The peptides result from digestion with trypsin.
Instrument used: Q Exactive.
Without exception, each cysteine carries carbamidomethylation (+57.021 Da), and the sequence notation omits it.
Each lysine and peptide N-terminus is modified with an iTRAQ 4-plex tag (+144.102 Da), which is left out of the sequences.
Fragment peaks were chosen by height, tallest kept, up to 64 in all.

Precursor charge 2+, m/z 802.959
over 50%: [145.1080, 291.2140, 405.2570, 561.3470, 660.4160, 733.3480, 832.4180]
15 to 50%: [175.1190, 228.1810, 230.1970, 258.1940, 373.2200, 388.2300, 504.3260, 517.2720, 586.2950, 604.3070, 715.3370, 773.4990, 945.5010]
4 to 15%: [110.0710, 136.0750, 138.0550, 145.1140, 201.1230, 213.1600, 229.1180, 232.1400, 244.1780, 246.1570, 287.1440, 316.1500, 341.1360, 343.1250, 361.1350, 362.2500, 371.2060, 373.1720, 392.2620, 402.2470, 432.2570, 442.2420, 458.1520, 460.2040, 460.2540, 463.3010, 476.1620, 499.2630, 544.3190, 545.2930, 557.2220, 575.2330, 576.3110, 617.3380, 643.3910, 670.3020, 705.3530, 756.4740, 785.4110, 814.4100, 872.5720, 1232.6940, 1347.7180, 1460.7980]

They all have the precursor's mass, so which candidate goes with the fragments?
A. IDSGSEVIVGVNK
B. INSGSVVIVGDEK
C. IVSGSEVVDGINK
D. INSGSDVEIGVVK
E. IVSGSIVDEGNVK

Candidate A, IDSGSEVIVGVNK.

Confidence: confident, 99%
Peaks accounted for: {"145.1080": "whole tag", "201.1230": "internal EV-CO", "213.1600": "internal VI", "229.1180": "internal EV", "230.1970": "a1", "258.1940": "b1", "291.2140": "y1", "316.1500": "internal SEV", "361.1350": "internal SGSE", "373.1720": "internal GSEV", "373.2200": "b2", "388.2300": "y2-NH3", "405.2570": "y2", "432.2570": "a3", "442.2420": "b3-H2O", "460.2540": "b3", "499.2630": "b4-H2O", "504.3260": "y3", "517.2720": "b4", "544.3190": "y4-NH3", "561.3470": "y4", "576.3110": "a5", "586.2950": "b5-H2O", "604.3070": "b5", "643.3910": "y5-NH3", "660.4160": "y5", "705.3530": "a6", "715.3370": "b6-H2O", "733.3480": "b6", "756.4740": "y6-NH3", "773.4990": "y6", "814.4100": "b7-H2O", "832.4180": "b7", "872.5720": "y7", "945.5010": "b8", "1232.6940": "y11", "1347.7180": "y12"}